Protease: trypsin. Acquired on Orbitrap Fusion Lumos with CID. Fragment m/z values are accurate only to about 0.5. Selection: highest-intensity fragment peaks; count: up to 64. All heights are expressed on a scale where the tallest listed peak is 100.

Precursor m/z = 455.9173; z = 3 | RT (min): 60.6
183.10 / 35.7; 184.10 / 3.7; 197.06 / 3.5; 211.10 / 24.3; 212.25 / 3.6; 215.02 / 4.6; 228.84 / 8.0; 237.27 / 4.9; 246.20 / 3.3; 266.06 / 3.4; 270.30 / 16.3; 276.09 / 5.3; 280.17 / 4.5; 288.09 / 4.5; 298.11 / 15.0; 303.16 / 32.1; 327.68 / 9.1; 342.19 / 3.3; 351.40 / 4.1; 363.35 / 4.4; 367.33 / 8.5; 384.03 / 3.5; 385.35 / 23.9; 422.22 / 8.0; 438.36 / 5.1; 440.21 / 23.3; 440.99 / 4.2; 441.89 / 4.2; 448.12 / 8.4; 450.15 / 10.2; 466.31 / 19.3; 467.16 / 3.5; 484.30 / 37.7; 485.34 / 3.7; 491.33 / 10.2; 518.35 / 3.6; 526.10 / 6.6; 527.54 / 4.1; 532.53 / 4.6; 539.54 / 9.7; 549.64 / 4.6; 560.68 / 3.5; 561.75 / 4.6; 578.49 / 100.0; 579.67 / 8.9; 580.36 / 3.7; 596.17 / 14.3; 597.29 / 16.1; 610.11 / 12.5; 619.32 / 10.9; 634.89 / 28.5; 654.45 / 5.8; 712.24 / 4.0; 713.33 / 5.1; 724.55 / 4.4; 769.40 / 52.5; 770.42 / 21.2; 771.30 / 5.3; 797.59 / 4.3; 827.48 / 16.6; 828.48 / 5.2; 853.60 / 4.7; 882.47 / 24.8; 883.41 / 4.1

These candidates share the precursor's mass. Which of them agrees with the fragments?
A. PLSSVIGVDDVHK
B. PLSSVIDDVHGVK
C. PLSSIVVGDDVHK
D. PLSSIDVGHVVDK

Candidate B.

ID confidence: high
Annotated peaks: [(183.10, "a2"), (211.10, "b2"), (246.20, "y2"), (270.30, "y5²⁺ or a3"), (280.17, "b3-H2O"), (298.11, "b3"), (303.16, "y3"), (327.68, "y6²⁺"), (367.33, "b4-H2O"), (385.35, "y7²⁺ or b4"), (422.22, "y4-H2O"), (440.21, "y4"), (450.15, "precursor-H2O³⁺"), (466.31, "b5-H2O"), (467.16, "b5-H2O M+1"), (484.30, "b5"), (485.34, "b5 M+1"), (491.33, "y9²⁺"), (539.54, "y5"), (578.49, "y11²⁺"), (597.29, "b6"), (634.89, "y12²⁺"), (654.45, "y6"), (712.24, "b7"), (769.40, "y7"), (770.42, "y7 M+1"), (827.48, "b8"), (828.48, "b8 M+1"), (882.47, "y8"), (883.41, "y8 M+1")]